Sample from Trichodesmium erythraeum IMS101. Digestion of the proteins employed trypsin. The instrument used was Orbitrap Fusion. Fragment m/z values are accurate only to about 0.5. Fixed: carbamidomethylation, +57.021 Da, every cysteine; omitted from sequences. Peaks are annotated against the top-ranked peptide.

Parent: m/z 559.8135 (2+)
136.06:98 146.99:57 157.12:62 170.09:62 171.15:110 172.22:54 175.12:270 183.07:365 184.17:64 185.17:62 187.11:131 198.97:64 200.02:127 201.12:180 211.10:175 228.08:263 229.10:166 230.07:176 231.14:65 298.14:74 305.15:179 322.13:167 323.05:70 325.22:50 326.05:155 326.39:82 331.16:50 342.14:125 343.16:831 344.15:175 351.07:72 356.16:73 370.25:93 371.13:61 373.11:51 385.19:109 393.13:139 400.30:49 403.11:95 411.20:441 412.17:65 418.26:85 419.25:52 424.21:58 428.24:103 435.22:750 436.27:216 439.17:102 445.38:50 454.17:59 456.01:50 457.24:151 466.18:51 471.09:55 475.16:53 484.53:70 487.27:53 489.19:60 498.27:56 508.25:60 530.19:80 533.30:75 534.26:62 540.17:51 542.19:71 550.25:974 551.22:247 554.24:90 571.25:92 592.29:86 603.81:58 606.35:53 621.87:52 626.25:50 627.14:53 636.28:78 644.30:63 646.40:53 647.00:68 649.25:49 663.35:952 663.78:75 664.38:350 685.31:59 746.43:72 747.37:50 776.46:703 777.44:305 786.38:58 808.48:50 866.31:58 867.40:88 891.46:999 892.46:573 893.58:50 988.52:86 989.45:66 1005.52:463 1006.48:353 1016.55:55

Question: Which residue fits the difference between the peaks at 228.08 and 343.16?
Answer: The residue matching the gap of 115.08 is aspartate (D), residue mass 115.03.

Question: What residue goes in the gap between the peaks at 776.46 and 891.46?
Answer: Observed difference: 115.00. Matching residue: aspartate (D). Residue mass: 115.03.

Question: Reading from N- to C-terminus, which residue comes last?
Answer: R (arginine).

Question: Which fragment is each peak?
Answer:
- 157.12: y1-H2O
- 175.12: y1
- 200.02: a2
- 211.10: b2-NH3
- 228.08: b2
- 305.15: y2-NH3
- 322.13: y2
- 325.22: b3-H2O
- 326.05: b3-NH3
- 343.16: b3
- 418.26: y3-NH3
- 428.24: a4
- 435.22: y3
- 436.27: y3 isotope
- 439.17: b4-NH3
- 533.30: y4-NH3
- 550.25: y4
- 551.22: y4 isotope
- 646.40: y5-NH3
- 663.35: y5
- 776.46: y6
- 777.44: y6 isotope
- 891.46: y7
- 892.46: y7 isotope
- 988.52: y8-NH3
- 989.45: y8-NH3 isotope
- 1005.52: y8
- 1006.48: y8 isotope

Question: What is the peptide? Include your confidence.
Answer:
1) LNDLIDIFR (prob. 99%)

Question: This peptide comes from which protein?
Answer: Phosphate import ATP-binding protein PstB (pstB, Q10YP7), residues 65 to 73.